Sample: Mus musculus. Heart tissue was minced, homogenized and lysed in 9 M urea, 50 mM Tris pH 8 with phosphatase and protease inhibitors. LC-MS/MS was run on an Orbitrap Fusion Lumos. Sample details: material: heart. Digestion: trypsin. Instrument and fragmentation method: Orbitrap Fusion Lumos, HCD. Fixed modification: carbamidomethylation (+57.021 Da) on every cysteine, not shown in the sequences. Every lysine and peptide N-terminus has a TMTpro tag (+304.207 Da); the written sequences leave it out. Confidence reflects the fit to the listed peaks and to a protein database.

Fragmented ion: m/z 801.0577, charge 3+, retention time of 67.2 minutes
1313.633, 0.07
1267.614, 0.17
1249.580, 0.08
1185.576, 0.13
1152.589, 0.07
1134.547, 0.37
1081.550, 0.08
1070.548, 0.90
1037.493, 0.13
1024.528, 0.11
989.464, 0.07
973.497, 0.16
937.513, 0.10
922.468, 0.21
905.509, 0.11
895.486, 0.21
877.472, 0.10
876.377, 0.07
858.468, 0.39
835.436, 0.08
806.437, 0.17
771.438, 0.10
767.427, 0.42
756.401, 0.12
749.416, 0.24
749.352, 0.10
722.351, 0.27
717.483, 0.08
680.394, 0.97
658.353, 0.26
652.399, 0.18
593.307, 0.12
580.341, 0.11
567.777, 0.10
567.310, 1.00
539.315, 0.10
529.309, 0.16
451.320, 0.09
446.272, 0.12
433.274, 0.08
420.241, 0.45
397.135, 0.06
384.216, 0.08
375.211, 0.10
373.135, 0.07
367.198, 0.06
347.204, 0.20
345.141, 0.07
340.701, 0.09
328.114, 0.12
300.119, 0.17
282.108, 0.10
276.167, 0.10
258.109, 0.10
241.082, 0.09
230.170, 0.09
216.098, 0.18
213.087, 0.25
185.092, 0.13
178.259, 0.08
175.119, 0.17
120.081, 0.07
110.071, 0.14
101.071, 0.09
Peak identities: 175.119 y1 +R | 276.167 y2 +T | 347.204 y3 +A | 446.272 y4 +V | 593.307 y5 +M[Oxidation] | 722.351 y6 +E | 835.436 y7 +I | 922.468 y8 +S | 1037.493 y9 +D | 1134.547 y10 +P | 567.777 y10 2+ | 1249.580 y11 +D | 420.241 b1 +D | 567.310 b2 +F | 680.394 b3 +L | 767.427 b4 +S | 895.486 b5 +Q | 1024.528 b6 +E | 1081.550 b7 +G | 1152.589 b8 +A | 1267.614 b9 +D | 529.309 y5-CH4SO | 658.353 y6-CH4SO | 771.438 y7-CH4SO | 858.468 y8-CH4SO | 973.497 y9-CH4SO | 1070.548 y10-CH4SO | 1185.576 y11-CH4SO | 1313.633 y13-CH4SO | 749.416 b4-H2O | 877.472 b5-H2O | 539.315 a2 | 652.399 a3 | 185.092 int(DP-CO) | 213.087 int(DP) | 216.098 int(SQ) | 258.109 int(QE) | 282.108 int(PDS-H2O) | 300.119 int(PDS) | 328.114 int(DPD) | 345.141 int(SQE) | 373.135 int(EGAD) | 101.071 Imm-Q | 120.081 Imm-F
First choice: DFLSQEGADPDSIEM[Oxidation]VATR
Estimated probability: 0.99
Other possibilities: none found
PTMs: oxidation on M15
Formula: C95[13C]7H162N24[15N]2O38S
Calculated mass: 2400.1440 Da
Error: +3.0 ppm
Share of listed intensity explained: 83%
Bond coverage: 18 of 18
Protein: Laminin subunit beta-2 (Lamb2, Q61292)
Species: Mus musculus
Observed mass: 2400.151 Da
Order not fixed by the main ion series: none